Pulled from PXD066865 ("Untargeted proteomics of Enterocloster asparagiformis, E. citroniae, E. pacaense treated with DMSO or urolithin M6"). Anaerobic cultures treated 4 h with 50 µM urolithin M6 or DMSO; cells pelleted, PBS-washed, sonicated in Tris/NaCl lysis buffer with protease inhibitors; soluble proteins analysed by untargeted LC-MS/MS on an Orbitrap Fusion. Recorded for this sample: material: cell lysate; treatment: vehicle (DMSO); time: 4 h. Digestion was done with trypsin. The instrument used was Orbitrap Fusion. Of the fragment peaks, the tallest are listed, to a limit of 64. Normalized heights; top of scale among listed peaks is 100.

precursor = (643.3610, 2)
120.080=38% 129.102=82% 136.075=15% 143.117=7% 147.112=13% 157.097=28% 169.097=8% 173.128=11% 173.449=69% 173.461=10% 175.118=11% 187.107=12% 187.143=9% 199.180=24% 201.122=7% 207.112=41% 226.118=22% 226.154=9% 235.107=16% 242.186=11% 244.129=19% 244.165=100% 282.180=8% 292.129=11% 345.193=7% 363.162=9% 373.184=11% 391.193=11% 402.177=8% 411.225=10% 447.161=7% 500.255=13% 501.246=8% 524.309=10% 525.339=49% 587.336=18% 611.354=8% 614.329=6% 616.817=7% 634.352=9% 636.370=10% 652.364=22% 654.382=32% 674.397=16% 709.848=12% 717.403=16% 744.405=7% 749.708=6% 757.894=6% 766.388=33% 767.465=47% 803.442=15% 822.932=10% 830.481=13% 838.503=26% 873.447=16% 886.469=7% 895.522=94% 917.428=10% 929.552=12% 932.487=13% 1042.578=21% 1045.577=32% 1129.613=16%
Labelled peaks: 120.080 [Imm-F], 129.102 [a(2)], 147.112 [y(1)], 157.097 [b(2)], 169.097 [internal-PA], 187.107 [internal-VS], 207.112 [internal-SF-CO], 226.118 [b(3)-H2O], 226.154 [y(2)-H2O], 235.107 [internal-SF], 244.129 [b(3)], 244.165 [y(2)], 282.180 [internal-PAI], 292.129 [internal-SFG], 373.184 [b(4)-H2O], 391.193 [b(4)], 411.225 [internal-AIEP], 501.246 [b(6)-H2O], 525.339 [y(5)], 614.329 [b(7)-H2O], 634.352 [precursor-H2O²⁺], 636.370 [y(6)-H2O], 654.382 [y(6)], 767.465 [y(7)], 838.503 [y(8)], 895.522 [y(9)], 1042.578 [y(10)], 1129.613 [y(11)]
Match: GVSFGAIEPAIPK
Probability correct: 99%
PTMs: none; Calculated mass: 1284.7078 Da; Matched intensity: 60%; Backbone bonds with an ion: 9 of 12; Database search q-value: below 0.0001; Source protein: Galactoside ABC transporter permease (WMQ36_28045, A0ABV1DEL7); Location: 376-388; Species: Enterocloster hominis; Precursor neutral mass: 1284.707 Da; Residues whose order the peaks leave open: G1-V2, P9-I11